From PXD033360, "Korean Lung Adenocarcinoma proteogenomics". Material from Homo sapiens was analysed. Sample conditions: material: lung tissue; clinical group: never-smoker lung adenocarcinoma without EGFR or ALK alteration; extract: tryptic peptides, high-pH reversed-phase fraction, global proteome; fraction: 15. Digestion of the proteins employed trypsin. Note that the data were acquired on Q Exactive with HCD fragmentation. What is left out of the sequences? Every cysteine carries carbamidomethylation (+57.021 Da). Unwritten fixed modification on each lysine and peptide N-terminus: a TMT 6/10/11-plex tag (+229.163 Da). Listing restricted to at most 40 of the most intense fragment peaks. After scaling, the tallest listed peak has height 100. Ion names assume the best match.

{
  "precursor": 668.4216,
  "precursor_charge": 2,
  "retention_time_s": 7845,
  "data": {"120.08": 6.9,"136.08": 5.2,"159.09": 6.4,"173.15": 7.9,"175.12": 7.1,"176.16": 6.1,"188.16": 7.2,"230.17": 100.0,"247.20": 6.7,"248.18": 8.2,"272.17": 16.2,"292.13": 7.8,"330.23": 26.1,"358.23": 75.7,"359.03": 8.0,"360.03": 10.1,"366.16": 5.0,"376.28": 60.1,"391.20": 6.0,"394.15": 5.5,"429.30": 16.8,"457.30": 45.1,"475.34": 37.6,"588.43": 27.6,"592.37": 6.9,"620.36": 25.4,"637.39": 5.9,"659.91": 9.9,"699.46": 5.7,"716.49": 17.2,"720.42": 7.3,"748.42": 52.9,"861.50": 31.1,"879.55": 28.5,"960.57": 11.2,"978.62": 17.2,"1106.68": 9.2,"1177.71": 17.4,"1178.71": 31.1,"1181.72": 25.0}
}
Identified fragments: 376.28 = y1, 475.34 = y2, 588.43 = y3, 716.49 = y4, 879.55 = y5, 978.62 = y6, 358.23 = b1, 457.30 = b2, 620.36 = b3, 748.42 = b4, 861.50 = b5, 960.57 = b6, 699.46 = y4-NH3, 330.23 = a1, 429.30 = a2, 592.37 = a3, 720.42 = a4, 659.91 = parent-NH3(2+), 292.13 = internal-YQ, 391.20 = internal-VYQ, 136.08 = immonium Y, 230.17 = whole tag
Suggested sequence: QVYQIVK
How sure: 99%
Calculated mass: 1334.8328 Da | Precursor error: -3.1 ppm | Share of listed intensity explained: 77% | Cleavages seen: 6 of 6 | Species: Homo sapiens